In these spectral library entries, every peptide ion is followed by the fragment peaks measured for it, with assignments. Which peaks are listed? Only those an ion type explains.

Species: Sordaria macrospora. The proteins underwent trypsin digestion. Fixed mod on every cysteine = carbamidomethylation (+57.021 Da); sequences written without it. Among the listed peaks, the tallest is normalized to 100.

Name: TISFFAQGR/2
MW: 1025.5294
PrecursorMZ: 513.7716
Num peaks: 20
74.060 2 a1
86.097 7 immonium L/I
101.071 6 immonium Q
120.081 4 immonium F
175.118 3 y1
187.144 100 a2
207.113 6 int(SF-28)
215.139 18 b2
232.140 2 y2
235.107 3 int(SF)
284.160 4 b3-18
302.170 4 b3
343.172 2 y3-17
360.199 3 y3
382.174 2 int(SFF)
431.235 10 y4
578.302 23 y5
725.371 14 y6
794.393 2 y7-18
812.402 71 y7
P(correct): 0.99